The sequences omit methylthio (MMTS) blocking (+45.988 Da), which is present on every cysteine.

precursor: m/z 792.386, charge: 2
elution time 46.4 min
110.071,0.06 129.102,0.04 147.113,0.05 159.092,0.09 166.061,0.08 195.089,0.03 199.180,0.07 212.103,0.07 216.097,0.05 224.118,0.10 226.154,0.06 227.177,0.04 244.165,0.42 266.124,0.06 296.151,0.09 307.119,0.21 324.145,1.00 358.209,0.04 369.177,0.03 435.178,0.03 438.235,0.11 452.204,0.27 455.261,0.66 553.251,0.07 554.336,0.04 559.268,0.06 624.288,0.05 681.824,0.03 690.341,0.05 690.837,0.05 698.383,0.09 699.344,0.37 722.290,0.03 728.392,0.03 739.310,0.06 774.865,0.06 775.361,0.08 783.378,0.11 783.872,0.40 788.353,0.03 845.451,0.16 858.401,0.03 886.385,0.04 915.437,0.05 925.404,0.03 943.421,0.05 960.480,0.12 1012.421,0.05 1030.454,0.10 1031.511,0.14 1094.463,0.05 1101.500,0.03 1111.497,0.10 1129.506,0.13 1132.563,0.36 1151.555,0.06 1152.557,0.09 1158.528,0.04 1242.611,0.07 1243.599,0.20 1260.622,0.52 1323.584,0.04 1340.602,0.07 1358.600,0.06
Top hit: WHQTADFGSVPNPK
Match confidence: 0.99
Elemental formula: C72H102N20O21
From protein: Sialate O-acetylesterase (Siae, P82450)
Protein positions: 368-381
Species: Rattus norvegicus
Precursor neutral mass: 1582.757 Da
Explained peaks:
110.071,0.06[immonium H] 129.102,0.04[y1-H2O] 147.113,0.05[y1] 159.092,0.09[immonium W] 166.061,0.08[n/a] 195.089,0.03[n/a] 199.180,0.07[n/a] 212.103,0.07[internal-PN] 216.097,0.05[n/a] 224.118,0.10[n/a] 226.154,0.06[y2-H2O] 227.177,0.04[n/a] 244.165,0.42[y2] 266.124,0.06[internal-HQ] 296.151,0.09[a2] 307.119,0.21[n/a] 324.145,1.00[b2] 358.209,0.04[y3] 369.177,0.03[n/a] 435.178,0.03[b3-NH3] 438.235,0.11[y4-NH3] 452.204,0.27[b3] 455.261,0.66[y4] 553.251,0.07[b4] 554.336,0.04[n/a] 559.268,0.06[n/a] 624.288,0.05[b5] 681.824,0.03[n/a] 690.341,0.05[y13-H2O²⁺] 690.837,0.05[y13-NH3²⁺] 698.383,0.09[y7] 699.344,0.37[y13²⁺] 722.290,0.03[b6-NH3] 728.392,0.03[n/a] 739.310,0.06[b6] 774.865,0.06[n/a] 775.361,0.08[n/a] 783.378,0.11[parent-H2O²⁺] 783.872,0.40[parent-NH3²⁺] 788.353,0.03[n/a] 845.451,0.16[y8] 858.401,0.03[n/a] 886.385,0.04[b7] 915.437,0.05[n/a] 925.404,0.03[n/a] 943.421,0.05[n/a] 960.480,0.12[y9] 1012.421,0.05[b9-H2O] 1030.454,0.10[n/a] 1031.511,0.14[y10] 1094.463,0.05[n/a] 1101.500,0.03[n/a] 1111.497,0.10[b10-H2O] 1129.506,0.13[b10] 1132.563,0.36[y11] 1151.555,0.06[n/a] 1152.557,0.09[n/a] 1158.528,0.04[n/a] 1242.611,0.07[y12-H2O] 1243.599,0.20[y12-NH3] 1260.622,0.52[y12] 1323.584,0.04[b12-NH3] 1340.602,0.07[b12] 1358.600,0.06[n/a]

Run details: Sample: Rattus norvegicus. Recorded for this sample: strain: BXH6 recombinant inbred; material: liver; genotype: Tuft1 nonsense mutant. Proteins were proteolysed with trypsin. MS instrument: Orbitrap Exploris 480 | fragmentation: HCD.